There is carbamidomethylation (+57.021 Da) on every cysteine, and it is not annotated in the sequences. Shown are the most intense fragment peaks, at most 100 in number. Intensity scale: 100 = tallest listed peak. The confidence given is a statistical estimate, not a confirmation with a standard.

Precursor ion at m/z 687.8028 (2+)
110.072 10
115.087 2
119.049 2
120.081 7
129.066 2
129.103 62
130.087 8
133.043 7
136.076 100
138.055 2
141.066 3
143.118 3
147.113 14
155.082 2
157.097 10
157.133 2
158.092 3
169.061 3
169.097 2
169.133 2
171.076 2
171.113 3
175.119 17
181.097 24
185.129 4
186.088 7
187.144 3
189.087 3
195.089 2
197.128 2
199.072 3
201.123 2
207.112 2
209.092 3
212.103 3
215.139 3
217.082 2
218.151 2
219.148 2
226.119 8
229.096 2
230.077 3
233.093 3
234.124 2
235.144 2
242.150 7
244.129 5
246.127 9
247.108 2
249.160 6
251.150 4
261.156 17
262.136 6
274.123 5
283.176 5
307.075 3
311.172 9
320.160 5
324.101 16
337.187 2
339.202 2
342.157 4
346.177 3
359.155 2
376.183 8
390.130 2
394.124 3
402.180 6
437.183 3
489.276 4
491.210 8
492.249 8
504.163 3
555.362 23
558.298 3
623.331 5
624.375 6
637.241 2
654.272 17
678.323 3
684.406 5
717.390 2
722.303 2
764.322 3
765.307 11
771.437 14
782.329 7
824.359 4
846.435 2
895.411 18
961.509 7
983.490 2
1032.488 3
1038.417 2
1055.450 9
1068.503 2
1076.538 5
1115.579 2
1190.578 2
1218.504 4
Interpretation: GVYCLQYDDNK
Estimated confidence: 99%
Mods: only the fixed ones; Formula: C59H87N15O21S; Theoretical neutral mass: 1373.5922 Da; Mass error: -0.8 ppm; Share of listed intensity explained: 54%; Backbone bonds with an ion: 9 of 10; Precursor neutral mass: 1373.591 Da
Matched peaks:
129.103	a2
130.087	y1-NH3
133.043	imm(C(cam))
136.076	imm(Y)
147.113	y1
157.097	b2
230.077	int. DN
242.150	int. LQ
244.129	y2-NH3
246.127	int. CL-CO
261.156	y2
274.123	int. CL
320.160	b3
324.101	int. YC
359.155	y3-NH3
376.183	y3
394.124	int. YDD
402.180	int. CLQ
437.183	int. YCL
491.210	y4
637.241	y5-NH3
654.272	y5
764.322	y6-H2O
765.307	y6-NH3
782.329	y6
895.411	y7
1038.417	y8-NH3
1055.450	y8
1218.504	y9

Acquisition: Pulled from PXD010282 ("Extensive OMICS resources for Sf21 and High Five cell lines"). Species listed for the study: Spodoptera frugiperda and Trichoplusia ni. The sample: strain: Sf21; material: cells; extract: tryptic peptides, high pH reversed-phase prefractionated; method: MaxQuant Andromeda peak list, HCD FTMS. Proteolysis: trypsin. The peak lists were processed by MaxQuant, which moves fragments of known charge to their 1+ m/z.